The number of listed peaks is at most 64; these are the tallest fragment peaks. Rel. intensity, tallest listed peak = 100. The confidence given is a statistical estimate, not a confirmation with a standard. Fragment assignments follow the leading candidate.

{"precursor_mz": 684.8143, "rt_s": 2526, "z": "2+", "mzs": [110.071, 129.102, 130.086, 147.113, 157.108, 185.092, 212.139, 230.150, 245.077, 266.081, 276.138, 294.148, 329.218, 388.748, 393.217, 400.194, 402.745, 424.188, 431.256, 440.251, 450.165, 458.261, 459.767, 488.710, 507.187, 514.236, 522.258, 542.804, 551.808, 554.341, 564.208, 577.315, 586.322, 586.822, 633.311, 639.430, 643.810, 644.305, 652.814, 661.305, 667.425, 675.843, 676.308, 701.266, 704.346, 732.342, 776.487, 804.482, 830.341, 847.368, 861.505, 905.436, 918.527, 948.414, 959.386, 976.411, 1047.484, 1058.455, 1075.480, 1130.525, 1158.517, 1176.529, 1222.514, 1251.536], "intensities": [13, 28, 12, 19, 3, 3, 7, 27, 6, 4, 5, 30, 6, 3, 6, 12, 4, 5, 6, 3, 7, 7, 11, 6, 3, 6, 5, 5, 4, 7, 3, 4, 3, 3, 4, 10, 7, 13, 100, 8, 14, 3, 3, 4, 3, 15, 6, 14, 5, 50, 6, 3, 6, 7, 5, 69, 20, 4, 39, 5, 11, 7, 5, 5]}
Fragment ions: 147.113 -> y1 | 294.148 -> y2 | 393.217 -> y3 | 522.258 -> y4 | 400.194 -> b3 | 514.236 -> b4 | 661.305 -> b5 | 732.342 -> b6 | 847.368 -> b7 | 424.188 -> b7(2+) | 976.411 -> b8 | 488.710 -> b8(2+) | 1075.480 -> b9 | 1222.514 -> b10 | 129.102 -> y1-18 | 130.086 -> y1-17 | 230.150 -> y2-64 | 276.138 -> y2-18 | 329.218 -> y3-64 | 458.261 -> y4-64 | 905.436 -> y8-64 | 830.341 -> b7-17 | 959.386 -> b8-17 | 1058.455 -> b9-17 | 1158.517 -> b10-64 | 633.311 -> a5 | 704.346 -> a6 | 948.414 -> a8 | 1047.484 -> a9 | 652.814 -> precursor-64(2+) | 245.077 -> internal DE
Peptide: RQDNFADEVM(ox)K
P(correct): 99%
Chemical formula: C56H89N17O21S
Matched intensity: 73%
Bonds covered: 8 of 10
Protein match: Elongation factor Ts (tsf, A0A857DHD2)
Position in protein: 203-213
Taxon: Dehalobacter restrictus
Probably co-isolated: RVLGQLHGGPSSC(cam)SATGTNR, charge 3, m/z 685.68; its peaks: 554.341 -> b5 | 667.425 -> b6 | 804.482 -> b7 | 861.505 -> b8 | 918.527 -> b9 | 1251.536 -> y13

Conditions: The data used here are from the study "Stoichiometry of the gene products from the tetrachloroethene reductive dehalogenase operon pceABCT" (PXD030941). Species sampled: Dehalobacter restrictus. Cell-free extracts and soluble and membrane fractions from cultures grown on H2 with tetrachloroethene were analysed by discovery shotgun proteomics. These runs guided peptide selection for a targeted, heavy-peptide quantification. Protein cleavage by trypsin. Instrument: Orbitrap Exploris 480; fragmentation: HCD.